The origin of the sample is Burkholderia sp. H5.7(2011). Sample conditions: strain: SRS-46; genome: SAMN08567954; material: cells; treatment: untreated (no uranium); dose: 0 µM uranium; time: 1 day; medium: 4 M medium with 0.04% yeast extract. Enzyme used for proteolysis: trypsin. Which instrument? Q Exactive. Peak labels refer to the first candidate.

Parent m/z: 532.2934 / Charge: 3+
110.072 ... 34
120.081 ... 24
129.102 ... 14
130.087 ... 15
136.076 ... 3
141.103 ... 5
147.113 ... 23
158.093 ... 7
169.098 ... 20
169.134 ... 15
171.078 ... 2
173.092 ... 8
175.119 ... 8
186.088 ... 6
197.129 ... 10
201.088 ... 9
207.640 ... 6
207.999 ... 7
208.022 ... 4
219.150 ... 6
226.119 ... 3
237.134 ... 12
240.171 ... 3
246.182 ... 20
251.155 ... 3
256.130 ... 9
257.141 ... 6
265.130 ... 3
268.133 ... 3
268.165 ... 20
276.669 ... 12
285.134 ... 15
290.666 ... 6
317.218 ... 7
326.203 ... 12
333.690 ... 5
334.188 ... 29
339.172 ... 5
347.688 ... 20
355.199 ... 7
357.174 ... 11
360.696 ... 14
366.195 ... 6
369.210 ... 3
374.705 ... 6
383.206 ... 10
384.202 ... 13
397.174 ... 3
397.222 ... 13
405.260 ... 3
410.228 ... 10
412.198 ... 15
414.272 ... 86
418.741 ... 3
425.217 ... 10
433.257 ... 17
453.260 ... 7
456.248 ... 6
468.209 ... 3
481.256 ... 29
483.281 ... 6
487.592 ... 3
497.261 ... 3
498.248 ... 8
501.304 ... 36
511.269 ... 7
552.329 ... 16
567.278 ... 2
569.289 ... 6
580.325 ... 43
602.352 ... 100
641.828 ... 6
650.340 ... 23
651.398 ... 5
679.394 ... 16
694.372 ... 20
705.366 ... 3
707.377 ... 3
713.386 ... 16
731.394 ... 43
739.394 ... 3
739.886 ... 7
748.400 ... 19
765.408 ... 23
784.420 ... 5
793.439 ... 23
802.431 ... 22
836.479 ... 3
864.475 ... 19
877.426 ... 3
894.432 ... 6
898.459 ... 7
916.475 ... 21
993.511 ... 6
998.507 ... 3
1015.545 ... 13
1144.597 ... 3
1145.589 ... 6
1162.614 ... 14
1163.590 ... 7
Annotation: 147.11 [y1], 246.18 [y2], 317.22 [y3], 414.27 [y4], 207.64 [y4++], 501.30 [y5], 251.16 [y5++], 602.35 [y6], 731.39 [y7], 802.43 [y8], 916.48 [y9], 169.10 [b2], 679.39 [b6], 793.44 [b7], 397.22 [b7++], 864.48 [b8], 993.51 [b9], 497.26 [b9++], 129.10 [y1-H2O], 130.09 [y1-NH3], 713.39 [y7-H2O], 784.42 [y8-H2O], 898.46 [y9-H2O], 1163.59 [b11-H2O], 141.10 [a2], 651.40 [a6], 836.48 [a8], 158.09 [int(NA-CO)], 173.09 [int(AE-CO)], 186.09 [int(NA)], 201.09 [int(AE)], 256.13 [int(SPA)], 257.14 [int(HF-CO)], 268.17 [int(PAV)], 285.13 [int(HF)], 355.20 [int(SPAV)], 110.07 [imm. H], 120.08 [imm. F]
Best match: APLHFLNAETSPAVK - 75%